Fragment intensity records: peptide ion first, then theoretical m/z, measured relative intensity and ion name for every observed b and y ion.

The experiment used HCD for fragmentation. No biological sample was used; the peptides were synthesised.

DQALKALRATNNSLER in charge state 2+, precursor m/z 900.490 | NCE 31
1. MZ = 175.119 intensity = 20 annotation = y1
2. MZ = 244.093 intensity = 7 annotation = b2
3. MZ = 304.162 intensity = 1 annotation = y2
4. MZ = 315.130 intensity = 15 annotation = b3
5. MZ = 428.214 intensity = 3 annotation = b4
6. MZ = 504.278 intensity = 2 annotation = y4
7. MZ = 618.321 intensity = 2 annotation = y5
8. MZ = 622.839 intensity = 2 annotation = y11++
9. MZ = 627.346 intensity = 2 annotation = b6
10. MZ = 686.886 intensity = 2 annotation = y12++
11. MZ = 732.363 intensity = 1 annotation = y6
12. MZ = 740.430 intensity = 1 annotation = b7
13. MZ = 748.913 intensity = 1 annotation = b14++
14. MZ = 778.947 intensity = 2 annotation = y14++
15. MZ = 813.434 intensity = 3 annotation = b15++
16. MZ = 833.411 intensity = 3 annotation = y7
17. MZ = 842.976 intensity = 100 annotation = y15++
18. MZ = 896.531 intensity = 2 annotation = b8
19. MZ = 904.448 intensity = 6 annotation = y8
20. MZ = 1173.633 intensity = 2 annotation = y10
21. MZ = 1625.861 intensity = 6 annotation = b15

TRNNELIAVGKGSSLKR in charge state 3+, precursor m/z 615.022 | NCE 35
1. MZ = 175.119 intensity = 35 annotation = y1
2. MZ = 243.625 intensity = 2 annotation = b4++
3. MZ = 258.156 intensity = 3 annotation = b2
4. MZ = 295.685 intensity = 1 annotation = y5++
5. MZ = 303.214 intensity = 3 annotation = y2
6. MZ = 308.146 intensity = 22 annotation = b5++
7. MZ = 324.195 intensity = 3 annotation = y6++
8. MZ = 364.688 intensity = 19 annotation = b6++
9. MZ = 372.199 intensity = 1 annotation = b3
10. MZ = 388.243 intensity = 14 annotation = y7++
11. MZ = 416.298 intensity = 4 annotation = y3
12. MZ = 416.754 intensity = 28 annotation = y8++
13. MZ = 421.230 intensity = 7 annotation = b7++
14. MZ = 456.749 intensity = 5 annotation = b8++
15. MZ = 466.288 intensity = 15 annotation = y9++
16. MZ = 486.242 intensity = 11 annotation = b4
17. MZ = 501.806 intensity = 11 annotation = y10++
18. MZ = 503.330 intensity = 8 annotation = y4
19. MZ = 558.348 intensity = 4 annotation = y11++
20. MZ = 590.362 intensity = 15 annotation = y5
21. MZ = 615.284 intensity = 69 annotation = b5
22. MZ = 627.352 intensity = 4 annotation = b12++
23. MZ = 647.383 intensity = 99 annotation = y6
24. MZ = 670.868 intensity = 1 annotation = b13++
25. MZ = 728.369 intensity = 86 annotation = b6
26. MZ = 775.478 intensity = 20 annotation = y7
27. MZ = 793.455 intensity = 2 annotation = y15++
28. MZ = 832.500 intensity = 100 annotation = y8
29. MZ = 834.973 intensity = 2 annotation = b16++
30. MZ = 841.453 intensity = 35 annotation = b7
31. MZ = 912.490 intensity = 59 annotation = b8
32. MZ = 931.568 intensity = 29 annotation = y9
33. MZ = 1002.605 intensity = 32 annotation = y10
34. MZ = 1011.558 intensity = 15 annotation = b9
35. MZ = 1068.580 intensity = 11 annotation = b10
36. MZ = 1115.690 intensity = 4 annotation = y11
37. MZ = 1196.675 intensity = 1 annotation = b11

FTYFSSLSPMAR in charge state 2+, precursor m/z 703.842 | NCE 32
1. MZ = 175.119 intensity = 12 annotation = y1
2. MZ = 246.156 intensity = 2 annotation = y2
3. MZ = 249.123 intensity = 21 annotation = b2
4. MZ = 412.187 intensity = 9 annotation = b3
5. MZ = 474.249 intensity = 27 annotation = y4
6. MZ = 561.281 intensity = 36 annotation = y5
7. MZ = 674.365 intensity = 21 annotation = y6
8. MZ = 761.397 intensity = 45 annotation = y7
9. MZ = 848.429 intensity = 100 annotation = y8
10. MZ = 995.498 intensity = 60 annotation = y9
11. MZ = 1158.561 intensity = 31 annotation = y10
12. MZ = 1259.609 intensity = 4 annotation = y11

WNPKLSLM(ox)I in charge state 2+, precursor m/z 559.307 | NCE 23
1. MZ = 132.102 intensity = 6 annotation = y1
2. MZ = 279.137 intensity = 11 annotation = y2
3. MZ = 301.130 intensity = 50 annotation = b2
4. MZ = 392.221 intensity = 2 annotation = y3
5. MZ = 409.246 intensity = 4 annotation = y7++
6. MZ = 479.253 intensity = 1 annotation = y4
7. MZ = 493.760 intensity = 16 annotation = b8++
8. MZ = 592.337 intensity = 2 annotation = y5
9. MZ = 720.432 intensity = 3 annotation = y6
10. MZ = 817.485 intensity = 100 annotation = y7
11. MZ = 839.477 intensity = 7 annotation = b7
12. MZ = 931.528 intensity = 7 annotation = y8
13. MZ = 986.513 intensity = 6 annotation = b8

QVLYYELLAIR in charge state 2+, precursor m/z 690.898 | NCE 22
1. MZ = 175.119 intensity = 19 annotation = y1
2. MZ = 228.134 intensity = 79 annotation = b2
3. MZ = 288.203 intensity = 17 annotation = y2
4. MZ = 341.218 intensity = 44 annotation = b3
5. MZ = 359.240 intensity = 46 annotation = y3
6. MZ = 439.261 intensity = 3 annotation = y7++
7. MZ = 472.324 intensity = 30 annotation = y4
8. MZ = 504.282 intensity = 16 annotation = b4
9. MZ = 520.792 intensity = 18 annotation = y8++
10. MZ = 577.334 intensity = 12 annotation = y9++
11. MZ = 585.408 intensity = 30 annotation = y5
12. MZ = 626.869 intensity = 1 annotation = y10++
13. MZ = 667.345 intensity = 6 annotation = b5
14. MZ = 714.451 intensity = 63 annotation = y6
15. MZ = 796.388 intensity = 3 annotation = b6
16. MZ = 877.514 intensity = 100 annotation = y7
17. MZ = 909.472 intensity = 4 annotation = b7
18. MZ = 1022.556 intensity = 4 annotation = b8
19. MZ = 1040.578 intensity = 59 annotation = y8
20. MZ = 1093.593 intensity = 2 annotation = b9
21. MZ = 1153.662 intensity = 75 annotation = y9
22. MZ = 1206.677 intensity = 1 annotation = b10
23. MZ = 1252.730 intensity = 2 annotation = y10

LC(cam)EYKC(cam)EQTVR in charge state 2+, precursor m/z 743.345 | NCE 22
1. MZ = 175.119 intensity = 35 annotation = y1
2. MZ = 274.122 intensity = 61 annotation = b2
3. MZ = 274.187 intensity = 8 annotation = y2
4. MZ = 375.235 intensity = 14 annotation = y3
5. MZ = 403.165 intensity = 67 annotation = b3
6. MZ = 460.735 intensity = 5 annotation = y7++
7. MZ = 503.294 intensity = 27 annotation = y4
8. MZ = 542.266 intensity = 22 annotation = y8++
9. MZ = 566.228 intensity = 31 annotation = b4
10. MZ = 606.788 intensity = 45 annotation = y9++
11. MZ = 632.336 intensity = 19 annotation = y5
12. MZ = 686.803 intensity = 95 annotation = y10++
13. MZ = 694.323 intensity = 17 annotation = b5
14. MZ = 792.367 intensity = 100 annotation = y6
15. MZ = 854.354 intensity = 12 annotation = b6
16. MZ = 920.462 intensity = 42 annotation = y7
17. MZ = 983.396 intensity = 16 annotation = b7
18. MZ = 1083.525 intensity = 47 annotation = y8
19. MZ = 1111.455 intensity = 5 annotation = b8
20. MZ = 1212.568 intensity = 40 annotation = y9
21. MZ = 1311.571 intensity = 11 annotation = b10